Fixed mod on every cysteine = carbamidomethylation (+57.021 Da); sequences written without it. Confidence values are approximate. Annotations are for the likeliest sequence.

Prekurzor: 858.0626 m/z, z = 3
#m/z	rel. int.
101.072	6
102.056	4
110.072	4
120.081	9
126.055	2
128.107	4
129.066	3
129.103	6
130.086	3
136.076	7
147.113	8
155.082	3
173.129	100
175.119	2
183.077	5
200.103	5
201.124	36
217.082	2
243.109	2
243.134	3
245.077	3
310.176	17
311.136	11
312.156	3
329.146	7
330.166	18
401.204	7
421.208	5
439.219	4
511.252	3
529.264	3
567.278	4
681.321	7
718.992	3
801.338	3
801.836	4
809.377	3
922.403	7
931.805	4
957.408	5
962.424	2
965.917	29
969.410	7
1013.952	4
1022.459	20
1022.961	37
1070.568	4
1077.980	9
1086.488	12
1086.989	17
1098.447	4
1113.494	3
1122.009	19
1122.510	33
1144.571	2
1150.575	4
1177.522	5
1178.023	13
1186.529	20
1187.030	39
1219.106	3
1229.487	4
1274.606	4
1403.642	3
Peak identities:
| m/z | ion |
|---|---|
| 147.113 | y1 |
| 310.176 | y2 |
| 439.219 | y3 |
| 567.278 | y4 |
| 681.321 | y5 |
| 809.377 | y6 |
| 969.410 | y7 |
| 1098.447 | y8 |
| 1229.487 | y9 |
| 801.338 | y12++ |
| 922.403 | y14++ |
| 965.917 | y15++ |
| 1022.459 | y16++ |
| 1086.488 | y17++ |
| 1122.009 | y18++ |
| 1186.529 | y19++ |
| 201.124 | b2 |
| 330.166 | b3 |
| 401.204 | b4 |
| 529.264 | b5 |
| 129.103 | y1-H2O |
| 130.086 | y1-NH3 |
| 421.208 | y3-H2O |
| 957.408 | y15-NH3++ |
| 1013.952 | y16-NH3++ |
| 1077.980 | y17-NH3++ |
| 1113.494 | y18-NH3++ |
| 1177.522 | y19-H2O++ |
| 1178.023 | y19-NH3++ |
| 312.156 | b3-H2O |
| 511.252 | b5-H2O |
| 173.129 | a2 |
| 200.103 | int AQ |
| 217.082 | int SE |
| 243.109 | int QN |
| 243.134 | int IE |
| 311.136 | int EAQ-H2O |
| 329.146 | int EAQ |
| 101.072 | Q immonium |
| 102.056 | E immonium |
| 136.076 | Y immonium |
| 801.836 | y12++ isotope |
| 1022.961 | y16++ isotope |
| 1086.989 | y17++ isotope |
| 1122.510 | y18++ isotope |
| 1187.030 | y19++ isotope |
Peptide: SIEAQLSELRSEMECQNQEYK, near certain
Chemical formula: C105H170N30O41S2
Calculated monoisotopic mass: 2571.1581 Da
Matched intensity: 90%
Bonds covered: 16 of 20
Measured neutral mass: 2571.166 Da
Stretches of unproven order: S1-I2, E8-L9, R10-E12

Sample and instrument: The biological source of the sample is Homo sapiens. Sample conditions: material: stimulated saliva; extract: LysC and trypsin digest; method: nano-LC C18 reversed phase, Q Exactive HF, top12 DDA HCD. Ions fragmented via HCD.